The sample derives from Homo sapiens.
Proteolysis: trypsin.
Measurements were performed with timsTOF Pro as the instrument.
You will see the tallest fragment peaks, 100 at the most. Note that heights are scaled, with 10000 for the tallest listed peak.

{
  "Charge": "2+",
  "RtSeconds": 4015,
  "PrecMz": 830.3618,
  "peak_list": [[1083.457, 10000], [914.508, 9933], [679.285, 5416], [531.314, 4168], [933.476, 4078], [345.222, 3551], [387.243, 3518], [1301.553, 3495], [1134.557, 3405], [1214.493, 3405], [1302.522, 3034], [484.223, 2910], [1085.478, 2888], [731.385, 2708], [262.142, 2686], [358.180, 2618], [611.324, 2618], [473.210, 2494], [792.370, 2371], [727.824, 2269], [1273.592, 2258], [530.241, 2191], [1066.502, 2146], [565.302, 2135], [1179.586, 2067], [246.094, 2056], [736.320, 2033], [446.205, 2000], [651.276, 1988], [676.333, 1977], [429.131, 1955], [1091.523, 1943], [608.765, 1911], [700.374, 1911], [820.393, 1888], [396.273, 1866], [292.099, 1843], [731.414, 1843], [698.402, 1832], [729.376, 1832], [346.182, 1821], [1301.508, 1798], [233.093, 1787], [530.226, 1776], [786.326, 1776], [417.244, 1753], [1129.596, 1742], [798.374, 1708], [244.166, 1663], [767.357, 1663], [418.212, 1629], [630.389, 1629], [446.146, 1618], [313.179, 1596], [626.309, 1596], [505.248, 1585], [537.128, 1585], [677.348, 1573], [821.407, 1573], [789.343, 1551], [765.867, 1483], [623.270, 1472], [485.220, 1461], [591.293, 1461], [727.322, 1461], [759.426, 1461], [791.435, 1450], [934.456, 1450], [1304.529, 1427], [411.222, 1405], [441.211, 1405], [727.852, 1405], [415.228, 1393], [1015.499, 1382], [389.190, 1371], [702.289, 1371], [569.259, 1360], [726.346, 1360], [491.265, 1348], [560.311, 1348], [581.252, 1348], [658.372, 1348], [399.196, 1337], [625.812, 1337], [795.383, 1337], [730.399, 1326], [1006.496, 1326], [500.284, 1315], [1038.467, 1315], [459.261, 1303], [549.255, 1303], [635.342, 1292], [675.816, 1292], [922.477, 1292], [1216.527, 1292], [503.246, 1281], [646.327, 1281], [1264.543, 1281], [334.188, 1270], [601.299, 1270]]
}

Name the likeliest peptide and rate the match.
  GMGLSMGSM(ox)IC(pam)GWDK [99%]

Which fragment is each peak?
246.094 is b3, 262.142 is y2, 418.212 is a5, 446.205 is b5, 505.248 is y4, 651.276 is y11(2+), 679.285 is y5, 727.322 is y13-H2O(2+), 727.824 is y13-H2O(2+) isotope, 736.320 is y13(2+), 792.370 is y6, 1083.457 is y9, 1214.493 is y10, 1301.553 is y11